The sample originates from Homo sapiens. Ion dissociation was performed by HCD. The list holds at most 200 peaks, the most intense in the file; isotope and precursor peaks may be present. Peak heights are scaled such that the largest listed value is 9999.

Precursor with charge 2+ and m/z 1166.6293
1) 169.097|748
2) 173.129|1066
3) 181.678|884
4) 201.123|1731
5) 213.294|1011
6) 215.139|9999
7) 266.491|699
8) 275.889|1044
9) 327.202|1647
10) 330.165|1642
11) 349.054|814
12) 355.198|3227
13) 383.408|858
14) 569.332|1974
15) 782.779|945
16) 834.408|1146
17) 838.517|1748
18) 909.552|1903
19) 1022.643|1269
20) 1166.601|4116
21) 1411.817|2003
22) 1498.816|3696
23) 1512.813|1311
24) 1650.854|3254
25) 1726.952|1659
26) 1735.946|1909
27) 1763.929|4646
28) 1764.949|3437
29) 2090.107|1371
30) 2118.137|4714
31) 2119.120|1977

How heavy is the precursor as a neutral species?
2331.244 Da, from (m/z − 1.00728) × 2.

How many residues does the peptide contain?
Number of residues: 21.

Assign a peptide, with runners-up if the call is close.
SLEYLDLSFNQIARLPSGLPV - 99%

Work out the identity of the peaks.
173.13 a(2)+
201.12 b(2)+
215.14 y(2)+
330.17 b(3)+
355.20 int LPSG
569.33 y(6)+
834.41 b(7)+
838.52 y(8)+
909.55 y(9)+
1022.64 y(10)+
1411.82 y(13)+
1498.82 y(14)+
1650.85 b(14)+
1726.95 y(16)+
1735.95 a(15)+
1763.93 b(15)+
2118.14 b(19)+

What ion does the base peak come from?
That peak, m/z 215.139, is y(2)+: the last 2 residues (PV), charge 1+.

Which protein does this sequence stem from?
Lumican (LUM, P51884), residues 185 to 205.

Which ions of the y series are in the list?
y2, y6, y8, y9, y10, y13, y14 and y16.